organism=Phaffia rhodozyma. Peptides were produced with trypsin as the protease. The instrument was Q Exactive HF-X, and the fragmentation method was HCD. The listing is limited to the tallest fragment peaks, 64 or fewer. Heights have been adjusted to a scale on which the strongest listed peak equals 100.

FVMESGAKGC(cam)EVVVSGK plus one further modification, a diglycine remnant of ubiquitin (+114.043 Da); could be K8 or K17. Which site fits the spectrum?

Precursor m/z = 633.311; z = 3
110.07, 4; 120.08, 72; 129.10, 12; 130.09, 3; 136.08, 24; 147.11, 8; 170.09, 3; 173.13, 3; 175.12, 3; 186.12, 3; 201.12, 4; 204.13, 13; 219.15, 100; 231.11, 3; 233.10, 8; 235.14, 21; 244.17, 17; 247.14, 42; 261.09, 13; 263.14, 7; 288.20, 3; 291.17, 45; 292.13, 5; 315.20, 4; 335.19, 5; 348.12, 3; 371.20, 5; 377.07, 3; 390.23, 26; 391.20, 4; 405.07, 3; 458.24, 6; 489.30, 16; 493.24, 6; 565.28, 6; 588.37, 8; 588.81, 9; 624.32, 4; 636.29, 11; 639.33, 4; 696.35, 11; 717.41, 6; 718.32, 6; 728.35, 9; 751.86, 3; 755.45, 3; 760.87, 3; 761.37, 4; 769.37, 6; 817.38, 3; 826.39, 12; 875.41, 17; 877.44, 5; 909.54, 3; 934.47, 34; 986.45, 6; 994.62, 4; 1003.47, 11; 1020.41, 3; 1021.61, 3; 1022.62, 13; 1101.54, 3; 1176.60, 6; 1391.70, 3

Site assignment: K8 (FVMESGAK(gg)GC(cam)EVVVSGK). For y3 at 291.17, y4 at 390.23 and y9 at 934.47, K8 gives a match and placement on K17 gives none.

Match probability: 0.99
Ion assignments:
y1	147.11
y2	204.13
y3	291.17
y4	390.23
y5	489.30
y6	588.37
y7	717.41
y8	877.44
y9	934.47
y10	1176.60
y10 2+	588.81
y11 2+	624.32
y13	1391.70
y13 2+	696.35
y14 2+	760.87
y15 2+	826.39
b2	247.14
y1-H2O	129.10
y1-NH3	130.09
y2-H2O	186.12
y14-H2O 2+	751.86
y15-H2O 2+	817.38
b9-H2O	1003.47
a2	219.15
int(VM)	231.11
int(ME-CO)	233.10
int(ME)	261.09
int(MES)	348.12
int(GAK(gg))	371.20
int(SGAK(gg))	458.24
imm. F	120.08
y14 2+ isotope	761.37
Probably co-isolated: VYQFYTETSK/2 at m/z 633.31, with b2 263.14, y3 335.19, b3 391.20, y5 565.28, y6 728.35, y7 875.41